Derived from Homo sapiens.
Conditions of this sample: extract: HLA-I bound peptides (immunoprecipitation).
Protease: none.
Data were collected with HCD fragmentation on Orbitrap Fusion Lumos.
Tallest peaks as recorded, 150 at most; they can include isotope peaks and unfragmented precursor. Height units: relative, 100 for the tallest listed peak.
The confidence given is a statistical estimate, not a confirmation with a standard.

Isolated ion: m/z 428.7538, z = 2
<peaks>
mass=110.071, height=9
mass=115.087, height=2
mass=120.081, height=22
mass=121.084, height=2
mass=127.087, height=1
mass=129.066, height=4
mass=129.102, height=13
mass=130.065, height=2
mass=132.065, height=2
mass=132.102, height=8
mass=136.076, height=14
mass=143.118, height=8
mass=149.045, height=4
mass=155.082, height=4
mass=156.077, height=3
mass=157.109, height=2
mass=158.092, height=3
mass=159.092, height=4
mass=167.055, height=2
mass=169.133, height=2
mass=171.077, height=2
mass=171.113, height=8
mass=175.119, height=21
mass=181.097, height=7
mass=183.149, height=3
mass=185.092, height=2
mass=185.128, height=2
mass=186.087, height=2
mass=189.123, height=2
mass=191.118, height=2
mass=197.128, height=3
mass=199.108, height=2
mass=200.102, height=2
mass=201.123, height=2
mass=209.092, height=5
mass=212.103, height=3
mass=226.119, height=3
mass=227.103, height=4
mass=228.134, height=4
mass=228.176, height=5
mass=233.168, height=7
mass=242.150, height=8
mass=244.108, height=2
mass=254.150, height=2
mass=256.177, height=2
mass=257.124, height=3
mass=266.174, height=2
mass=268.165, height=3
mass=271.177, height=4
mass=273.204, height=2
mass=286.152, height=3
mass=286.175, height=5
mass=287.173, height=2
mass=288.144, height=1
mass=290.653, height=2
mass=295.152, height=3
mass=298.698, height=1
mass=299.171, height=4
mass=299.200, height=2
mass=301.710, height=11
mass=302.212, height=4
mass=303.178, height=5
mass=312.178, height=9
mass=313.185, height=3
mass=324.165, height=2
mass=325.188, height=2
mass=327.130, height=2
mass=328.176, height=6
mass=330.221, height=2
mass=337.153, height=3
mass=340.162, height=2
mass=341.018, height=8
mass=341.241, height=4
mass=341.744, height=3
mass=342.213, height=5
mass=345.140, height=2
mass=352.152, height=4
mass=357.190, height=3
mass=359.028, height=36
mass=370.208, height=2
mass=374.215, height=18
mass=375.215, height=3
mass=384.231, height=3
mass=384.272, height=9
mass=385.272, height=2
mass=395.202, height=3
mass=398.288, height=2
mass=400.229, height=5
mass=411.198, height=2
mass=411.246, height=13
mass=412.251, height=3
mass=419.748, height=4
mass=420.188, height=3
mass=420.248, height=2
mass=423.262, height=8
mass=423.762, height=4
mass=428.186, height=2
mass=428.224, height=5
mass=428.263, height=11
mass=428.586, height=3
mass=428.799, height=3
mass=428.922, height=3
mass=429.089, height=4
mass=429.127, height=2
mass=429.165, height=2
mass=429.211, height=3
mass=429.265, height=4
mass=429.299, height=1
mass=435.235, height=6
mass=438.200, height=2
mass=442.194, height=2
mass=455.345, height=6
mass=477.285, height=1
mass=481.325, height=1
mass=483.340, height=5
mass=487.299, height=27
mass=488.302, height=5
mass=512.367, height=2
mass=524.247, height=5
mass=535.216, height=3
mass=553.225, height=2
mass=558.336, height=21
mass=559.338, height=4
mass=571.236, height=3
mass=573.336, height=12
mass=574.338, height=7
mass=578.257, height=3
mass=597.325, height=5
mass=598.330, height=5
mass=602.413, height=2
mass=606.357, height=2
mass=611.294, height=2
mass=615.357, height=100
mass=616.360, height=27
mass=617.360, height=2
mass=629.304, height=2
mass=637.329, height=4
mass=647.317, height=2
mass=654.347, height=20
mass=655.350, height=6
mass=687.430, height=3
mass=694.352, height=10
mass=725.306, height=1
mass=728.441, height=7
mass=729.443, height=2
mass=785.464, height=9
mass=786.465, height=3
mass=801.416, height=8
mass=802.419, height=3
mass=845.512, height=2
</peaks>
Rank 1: AGLGALAQR
Reliability: very high
Other possibilities: none
Elemental formula: C36H65N13O11 | Calculated monoisotopic mass: 855.4926 Da | Mass error: +0.5 ppm | Intensity explained: 37% | Bonds covered: 8 of 8 | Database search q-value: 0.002 | Protein: BTB/POZ domain-containing protein KCTD5 (KCTD5, Q9NXV2) | Species: Homo sapiens | Precursor neutral mass: 855.493 Da | Residues whose order the peaks leave open: none
Identified fragments:
y6 615.357
y6 M+1 616.360
y4 487.299
y1 175.119
y5 558.336
y3 374.215
y8 785.464
b3 242.150
y7 728.441
y6-NH3 598.330
y4 M+1 488.302
a5 342.213
y2 303.178
y5 M+1 559.338
precursor-H2O++ 419.748
b4 299.171
b2 129.066
a4 271.177
GLG internal 228.134
y8 M+1 786.465
y2-NH3 286.152
y1-NH3 158.092
y3-NH3 357.190
LAQ internal 313.185
y3 M+1 375.215
y7 M+1 729.443
b5 370.208
y1-H2O 157.109
y6 M+2 617.360
precursor-H2O++ M+1 420.248